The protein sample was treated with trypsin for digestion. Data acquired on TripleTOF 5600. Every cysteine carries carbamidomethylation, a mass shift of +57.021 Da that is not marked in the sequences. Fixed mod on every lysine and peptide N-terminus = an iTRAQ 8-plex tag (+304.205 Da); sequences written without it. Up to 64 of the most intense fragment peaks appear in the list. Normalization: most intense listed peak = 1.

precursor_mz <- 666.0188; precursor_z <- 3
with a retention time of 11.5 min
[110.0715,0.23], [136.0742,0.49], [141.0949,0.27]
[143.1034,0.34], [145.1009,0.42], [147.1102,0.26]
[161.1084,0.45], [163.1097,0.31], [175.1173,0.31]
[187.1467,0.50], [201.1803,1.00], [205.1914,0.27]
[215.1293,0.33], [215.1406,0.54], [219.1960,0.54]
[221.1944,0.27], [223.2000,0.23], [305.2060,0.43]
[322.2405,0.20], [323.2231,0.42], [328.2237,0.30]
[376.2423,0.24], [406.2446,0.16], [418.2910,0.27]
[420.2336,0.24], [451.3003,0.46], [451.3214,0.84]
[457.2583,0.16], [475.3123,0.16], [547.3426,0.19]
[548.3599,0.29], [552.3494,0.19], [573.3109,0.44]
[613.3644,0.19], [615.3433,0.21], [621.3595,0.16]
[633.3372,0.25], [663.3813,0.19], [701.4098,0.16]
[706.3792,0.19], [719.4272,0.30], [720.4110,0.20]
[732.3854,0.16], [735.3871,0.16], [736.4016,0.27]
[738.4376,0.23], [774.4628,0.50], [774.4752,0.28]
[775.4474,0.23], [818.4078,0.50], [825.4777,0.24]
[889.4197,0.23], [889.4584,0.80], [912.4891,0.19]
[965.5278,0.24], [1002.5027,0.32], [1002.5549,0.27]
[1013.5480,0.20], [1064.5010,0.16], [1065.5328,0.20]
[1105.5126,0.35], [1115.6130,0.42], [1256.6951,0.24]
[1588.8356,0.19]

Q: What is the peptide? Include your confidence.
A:
1. IEATYTTSSGETK - firm, 99%

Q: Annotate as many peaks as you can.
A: y1 = 451.32 | imm Y = 136.07 | b4 = 719.43 | b1 = 418.29 | y5 = 825.48 | b6-H2O = 965.53 | y4 = 738.44 | y4-H2O = 720.41 | y7 = 1013.55 | b2 = 547.34 | y6 = 912.49 | b4-H2O = 701.41

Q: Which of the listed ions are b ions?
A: b1, b2 and b4.

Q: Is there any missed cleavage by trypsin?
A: It has none.